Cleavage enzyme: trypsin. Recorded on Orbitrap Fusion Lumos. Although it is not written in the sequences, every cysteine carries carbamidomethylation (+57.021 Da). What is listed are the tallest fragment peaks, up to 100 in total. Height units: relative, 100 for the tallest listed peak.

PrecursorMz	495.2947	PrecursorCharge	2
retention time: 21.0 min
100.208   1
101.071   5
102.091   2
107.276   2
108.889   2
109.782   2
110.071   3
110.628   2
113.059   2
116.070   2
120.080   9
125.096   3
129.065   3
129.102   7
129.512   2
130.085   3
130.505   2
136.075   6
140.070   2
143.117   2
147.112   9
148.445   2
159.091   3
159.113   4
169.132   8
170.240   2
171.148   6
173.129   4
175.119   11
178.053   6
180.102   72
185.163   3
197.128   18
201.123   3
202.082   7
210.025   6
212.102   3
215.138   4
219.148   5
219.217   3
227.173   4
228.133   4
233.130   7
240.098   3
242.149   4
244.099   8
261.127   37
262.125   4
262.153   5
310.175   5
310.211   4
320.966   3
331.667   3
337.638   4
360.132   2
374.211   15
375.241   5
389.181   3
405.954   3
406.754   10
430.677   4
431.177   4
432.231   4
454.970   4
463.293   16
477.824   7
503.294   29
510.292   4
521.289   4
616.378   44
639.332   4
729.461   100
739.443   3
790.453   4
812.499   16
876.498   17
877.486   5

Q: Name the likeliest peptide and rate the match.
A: IM(ox)LLQLSR
Posterior probability: 0.99
Alternatives: none close

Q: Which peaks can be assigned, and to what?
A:
- 101.071: imm(Q)
- 173.129: LS-28 internal
- 175.119: y1
- 197.128: b2-64
- 201.123: LS internal
- 233.130: a2
- 242.149: LQ internal
- 261.127: b2
- 262.153: y2
- 310.211: b3-64
- 374.211: b3
- 463.293: prec-64^2
- 503.294: y4
- 616.378: y5
- 729.461: y6
- 812.499: y7-64
- 876.498: y7

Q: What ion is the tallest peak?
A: The annotation at m/z 729.461 is y6, which stands for the last 6 residues (LLQLSR), charge 1+.